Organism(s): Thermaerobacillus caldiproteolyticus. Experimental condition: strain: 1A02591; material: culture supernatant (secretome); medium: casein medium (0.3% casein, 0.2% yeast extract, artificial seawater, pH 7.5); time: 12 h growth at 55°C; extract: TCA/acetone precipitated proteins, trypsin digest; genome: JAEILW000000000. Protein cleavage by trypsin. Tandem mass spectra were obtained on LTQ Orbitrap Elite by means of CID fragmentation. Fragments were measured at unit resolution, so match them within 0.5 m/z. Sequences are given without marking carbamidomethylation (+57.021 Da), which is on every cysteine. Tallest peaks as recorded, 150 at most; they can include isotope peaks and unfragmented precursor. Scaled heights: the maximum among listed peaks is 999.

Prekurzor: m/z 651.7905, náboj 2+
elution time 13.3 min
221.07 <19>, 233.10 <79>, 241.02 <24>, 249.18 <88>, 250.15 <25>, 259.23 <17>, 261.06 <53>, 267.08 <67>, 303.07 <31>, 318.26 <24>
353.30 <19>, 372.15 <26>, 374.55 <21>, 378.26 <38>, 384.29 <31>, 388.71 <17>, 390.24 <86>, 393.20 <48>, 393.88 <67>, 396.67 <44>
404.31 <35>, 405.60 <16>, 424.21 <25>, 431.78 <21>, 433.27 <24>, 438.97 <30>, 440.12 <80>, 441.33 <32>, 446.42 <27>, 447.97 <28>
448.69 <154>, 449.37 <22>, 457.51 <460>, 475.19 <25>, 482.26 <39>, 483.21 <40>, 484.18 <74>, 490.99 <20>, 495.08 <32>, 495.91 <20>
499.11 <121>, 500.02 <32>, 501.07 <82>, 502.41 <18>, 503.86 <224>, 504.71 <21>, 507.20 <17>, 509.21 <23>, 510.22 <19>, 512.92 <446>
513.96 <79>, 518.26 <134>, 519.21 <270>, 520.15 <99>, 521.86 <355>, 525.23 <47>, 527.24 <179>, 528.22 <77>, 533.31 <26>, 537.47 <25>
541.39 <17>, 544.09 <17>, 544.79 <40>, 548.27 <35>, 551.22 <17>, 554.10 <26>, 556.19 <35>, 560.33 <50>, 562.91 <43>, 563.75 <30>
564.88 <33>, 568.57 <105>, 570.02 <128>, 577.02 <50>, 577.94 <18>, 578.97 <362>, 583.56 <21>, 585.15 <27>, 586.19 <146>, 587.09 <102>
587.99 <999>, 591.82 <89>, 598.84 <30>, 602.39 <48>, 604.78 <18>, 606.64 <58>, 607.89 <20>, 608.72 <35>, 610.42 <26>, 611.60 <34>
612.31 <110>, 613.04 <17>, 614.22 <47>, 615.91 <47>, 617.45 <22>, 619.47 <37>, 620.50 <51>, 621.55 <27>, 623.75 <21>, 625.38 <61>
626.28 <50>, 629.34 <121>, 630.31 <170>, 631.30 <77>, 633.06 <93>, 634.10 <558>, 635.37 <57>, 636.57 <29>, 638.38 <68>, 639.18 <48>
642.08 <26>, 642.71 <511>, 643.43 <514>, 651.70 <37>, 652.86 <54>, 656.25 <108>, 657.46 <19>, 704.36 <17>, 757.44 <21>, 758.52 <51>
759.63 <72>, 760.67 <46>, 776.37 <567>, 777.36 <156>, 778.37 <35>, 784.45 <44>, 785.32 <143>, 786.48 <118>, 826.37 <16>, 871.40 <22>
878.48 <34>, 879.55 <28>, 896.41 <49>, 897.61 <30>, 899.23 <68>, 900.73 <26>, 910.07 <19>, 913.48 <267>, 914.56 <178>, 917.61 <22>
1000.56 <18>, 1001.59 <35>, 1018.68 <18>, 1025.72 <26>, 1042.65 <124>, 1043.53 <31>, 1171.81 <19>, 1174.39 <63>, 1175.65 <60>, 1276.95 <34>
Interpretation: MEEHEENTRK 99%
Precursor mass error: -0.4 ppm
Share of listed intensity explained: 39%
Cleavages seen: 7 of 9
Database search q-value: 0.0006
Taxon: Thermaerobacillus caldiproteolyticus
Precursor neutral mass: 1301.566 Da
Residues whose order the peaks leave open: M1-E2, T8-R9
Fragment ions: 233.10 -> a2, 261.06 -> b2, 372.15 -> b3-H2O, 390.24 -> b3, 404.31 -> y3, 457.51 -> y7^2+, 509.21 -> b4-H2O, 512.92 -> y8-H2O^2+, 518.26 -> y4, 521.86 -> y8^2+, 527.24 -> b4, 528.22 -> b4 isotope, 578.97 -> b9^2+, 629.34 -> y5-H2O, 630.31 -> y5-NH3, 631.30 -> y5-NH3 isotope, 642.71 -> prec-H2O^2+, 656.25 -> b5, 776.37 -> y6, 777.36 -> y6 isotope, 785.32 -> b6, 896.41 -> y7-NH3, 897.61 -> y7-NH3 isotope, 913.48 -> y7, 914.56 -> y7 isotope, 1042.65 -> y8, 1043.53 -> y8 isotope